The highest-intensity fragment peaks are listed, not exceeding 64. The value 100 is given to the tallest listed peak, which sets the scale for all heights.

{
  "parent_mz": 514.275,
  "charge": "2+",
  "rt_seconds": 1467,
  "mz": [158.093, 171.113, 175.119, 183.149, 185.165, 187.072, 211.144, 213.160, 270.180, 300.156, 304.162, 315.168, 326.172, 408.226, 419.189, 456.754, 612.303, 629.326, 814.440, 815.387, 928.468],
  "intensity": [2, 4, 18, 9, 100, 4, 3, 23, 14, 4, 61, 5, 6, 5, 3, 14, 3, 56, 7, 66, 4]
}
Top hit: VIGEPIDER - 0.99
Formula: C44H74N12O16; Monoisotopic mass: 1026.5346 Da; Bonds covered: 7 of 8; Protein: ATP synthase F(1) complex catalytic subunit beta, mitochondrial (Atp5f1b, P56480); Observed mass: 1026.535 Da; Termini: one end was not made by the enzyme; Stretches of unproven order: P5-I6
Ion assignments: 175.119 is y1, 304.162 is y2, 419.189 is y3, 629.326 is y5, 315.168 is y5²⁺, 815.387 is y7, 928.468 is y8, 213.160 is b2, 270.180 is b3, 158.093 is y1-NH3, 612.303 is y5-NH3, 185.165 is a2, 171.113 is int IG, 183.149 is int PI-CO, 187.072 is int GE, 211.144 is int PI, 300.156 is int IGE, 326.172 is int PID

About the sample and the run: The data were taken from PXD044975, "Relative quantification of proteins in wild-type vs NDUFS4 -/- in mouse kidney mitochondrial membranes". Sampled organism(s): Mus musculus. The sample: material: kidney mitochondrial membranes; genotype: Ndufs4 knockout (-/-); health: Leigh syndrome model; time: age 4-5 weeks. Proteins were subjected to digestion with trypsin. Spectra were acquired by HCD fragmentation; the instrument was Q Exactive HF.